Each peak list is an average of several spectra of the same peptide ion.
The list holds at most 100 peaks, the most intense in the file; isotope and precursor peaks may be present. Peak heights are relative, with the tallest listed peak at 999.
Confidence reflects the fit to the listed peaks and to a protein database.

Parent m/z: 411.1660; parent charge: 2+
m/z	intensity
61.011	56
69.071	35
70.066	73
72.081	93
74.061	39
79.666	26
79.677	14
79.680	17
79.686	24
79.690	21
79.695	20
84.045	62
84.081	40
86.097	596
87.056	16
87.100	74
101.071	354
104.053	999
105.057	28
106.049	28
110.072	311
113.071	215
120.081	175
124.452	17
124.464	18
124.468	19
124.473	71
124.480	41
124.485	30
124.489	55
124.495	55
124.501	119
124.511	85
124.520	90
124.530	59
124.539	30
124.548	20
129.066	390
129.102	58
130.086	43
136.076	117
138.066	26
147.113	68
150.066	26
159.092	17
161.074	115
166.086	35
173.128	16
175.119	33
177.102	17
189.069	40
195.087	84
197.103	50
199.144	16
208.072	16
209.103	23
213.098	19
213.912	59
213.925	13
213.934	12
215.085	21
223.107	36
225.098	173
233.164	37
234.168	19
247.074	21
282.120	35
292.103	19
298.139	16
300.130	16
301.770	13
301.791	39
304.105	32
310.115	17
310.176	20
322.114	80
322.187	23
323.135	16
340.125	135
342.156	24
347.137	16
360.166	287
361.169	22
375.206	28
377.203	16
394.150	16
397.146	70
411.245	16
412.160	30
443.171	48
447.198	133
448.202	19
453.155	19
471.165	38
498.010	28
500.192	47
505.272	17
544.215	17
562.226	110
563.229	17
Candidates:
1. AGMDSHGF, high, 99%
Monoisotopic mass: 820.3174 Da
Cleavages seen: 6 of 7
From protein: 2-amino-3-ketobutyrate coenzyme A ligase (kbl, P0AB77)
Fragment annotation: 104.053 [M immonium], 129.066 [b2], 101.071 [a2], 110.072 [H immonium], 360.166 [y3], 120.081 [F immonium], 225.098 [int(SH)], 340.125 [int(DSH)], 447.198 [y4], 161.074 [int(GM-CO)], 562.226 [y5], 195.087 [int(HG)], 322.114 [int(DSH-H2O)], 397.146 [int(DSHG)], 197.103 [int(SH-CO)], 189.069 [int(GM)], 471.165 [int(MDSH)], 223.107 [y2], 166.086 [y1], 282.120 [int(SHG)], 105.057 [M immonium isotope], 342.156 [y3-H2O], 361.169 [y3 isotope], 247.074 [int(MD)], 448.202 [y4 isotope], 563.229 [y5 isotope], 544.215 [y5-H2O], 347.137 [y6^2]

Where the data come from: The sample is from Escherichia coli. Fragmented using HCD.